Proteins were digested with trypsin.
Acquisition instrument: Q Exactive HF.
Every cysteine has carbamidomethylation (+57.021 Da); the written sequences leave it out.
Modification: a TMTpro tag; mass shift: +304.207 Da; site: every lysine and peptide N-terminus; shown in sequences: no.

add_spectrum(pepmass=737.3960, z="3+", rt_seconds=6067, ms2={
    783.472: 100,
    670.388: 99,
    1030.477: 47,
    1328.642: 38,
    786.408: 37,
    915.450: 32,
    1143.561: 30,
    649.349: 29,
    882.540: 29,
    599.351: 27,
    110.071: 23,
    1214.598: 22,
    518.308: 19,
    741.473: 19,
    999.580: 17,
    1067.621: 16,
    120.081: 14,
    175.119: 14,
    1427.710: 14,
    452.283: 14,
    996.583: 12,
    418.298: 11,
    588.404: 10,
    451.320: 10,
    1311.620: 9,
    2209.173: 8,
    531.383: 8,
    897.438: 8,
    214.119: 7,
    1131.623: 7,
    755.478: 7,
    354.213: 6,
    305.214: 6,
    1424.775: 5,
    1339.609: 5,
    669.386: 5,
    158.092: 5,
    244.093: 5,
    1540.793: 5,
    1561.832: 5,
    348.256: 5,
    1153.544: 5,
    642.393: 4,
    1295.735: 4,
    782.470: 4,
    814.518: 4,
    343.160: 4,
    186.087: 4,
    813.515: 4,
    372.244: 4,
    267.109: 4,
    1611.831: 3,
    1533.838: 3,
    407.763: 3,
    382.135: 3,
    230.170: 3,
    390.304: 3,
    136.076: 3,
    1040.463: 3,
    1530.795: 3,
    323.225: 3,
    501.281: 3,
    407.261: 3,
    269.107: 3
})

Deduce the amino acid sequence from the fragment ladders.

Converting the precursor at m/z 737.3960 (3+) to neutral mass gives 2209.166 Da.

y series from the C-terminal end, starting value H2O + H+ (19.018):
y1 175.119: +156.101 = R
y? 518.308: +343.189 = a gap, left open
y? 649.349: +131.041 = M
y? 786.408: +137.059 = H
y? 915.450: +129.042 = E
y? 1030.477: +115.027 = D
y? 1143.561: +113.084 = L/I
y? 1214.598: +71.037 = A
y? 1328.642: +114.044 = N
y? 1427.710: +99.068 = V
y? 1540.793: +113.083 = L/I
y? 1611.831: +71.038 = A
Interval from the last y ion to the full peptide (MH+): 598.34 = tentatively F + F, after taking off the terminal +304.21

Start at 1.007 (a proton) and follow the b series from the N-terminus:
b1 452.283: +451.276 = F with the terminal +304.21
b2 599.351: +147.068 = F
b3 670.388: +71.037 = A
b4 783.472: +113.084 = L/I
b5 882.540: +99.068 = V
b6 996.583: +114.043 = N
b7 1067.621: +71.038 = A
b9 1295.735: +228.114 = possibly D + L/I, or E + V
b10 1424.775: +129.040 = E
b11 1561.832: +137.057 = H

These steps get as far as FFALVNALDEHM[343.189 Da]R, leaving the gaps open. Mass does not tell L from I, so L stands for either.

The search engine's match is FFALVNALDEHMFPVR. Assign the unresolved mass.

- FPV: calculated 343.190, observed 343.189
The peptide's calculated mass is 2209.168 Da.

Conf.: firm
Ion assignments: 175.119 (y1), 518.308 (y4), 649.349 (y5), 786.408 (y6), 915.450 (y7), 1030.477 (y8), 1143.561 (y9), 1214.598 (y10), 1328.642 (y11), 1427.710 (y12), 1540.793 (y13), 1611.831 (y14), 452.283 (b1), 599.351 (b2), 670.388 (b3), 783.472 (b4), 882.540 (b5), 996.583 (b6), 1067.621 (b7), 1295.735 (b9), 1424.775 (b10), 1561.832 (b11), 158.092 (y1-NH3), 354.213 (y3-NH3), 501.281 (y4-NH3), 897.438 (y7-H2O), 1311.620 (y11-NH3), 642.393 (a3), 755.478 (a4), 1533.838 (a11), 186.087 (int. NA), 214.119 (int. VN), 267.109 (int. EH), 269.107 (int. HM), 382.135 (int. DEH), 110.071 (imm(H)), 120.081 (imm(F)), 305.214 (tag ion)